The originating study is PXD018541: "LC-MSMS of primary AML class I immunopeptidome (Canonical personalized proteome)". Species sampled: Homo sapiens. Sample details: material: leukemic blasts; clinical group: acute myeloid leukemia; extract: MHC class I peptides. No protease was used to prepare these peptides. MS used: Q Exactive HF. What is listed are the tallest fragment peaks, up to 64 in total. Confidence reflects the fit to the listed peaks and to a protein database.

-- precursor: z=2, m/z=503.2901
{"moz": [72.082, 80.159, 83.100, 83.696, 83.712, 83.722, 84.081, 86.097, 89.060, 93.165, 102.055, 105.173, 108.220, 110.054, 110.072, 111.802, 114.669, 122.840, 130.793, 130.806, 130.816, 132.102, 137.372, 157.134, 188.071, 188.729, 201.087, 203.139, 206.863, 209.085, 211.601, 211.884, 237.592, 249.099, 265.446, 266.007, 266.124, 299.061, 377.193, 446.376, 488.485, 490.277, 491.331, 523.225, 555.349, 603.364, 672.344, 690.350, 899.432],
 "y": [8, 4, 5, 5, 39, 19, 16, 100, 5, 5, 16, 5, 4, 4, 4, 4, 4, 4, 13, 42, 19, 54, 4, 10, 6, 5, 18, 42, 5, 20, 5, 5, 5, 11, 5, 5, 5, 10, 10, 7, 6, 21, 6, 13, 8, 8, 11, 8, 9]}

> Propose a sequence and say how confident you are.
[Gln->pyro-Glu]-QHKLLAEAL (almost certain, 99%)

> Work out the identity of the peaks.
84.08 imm K-NH3 | 86.10 imm L/I | 102.06 imm E | 110.07 imm H | 132.10 y1 | 203.14 y2 | 249.10 b2 | 377.19 b3 | 490.28 b4 | 603.36 b5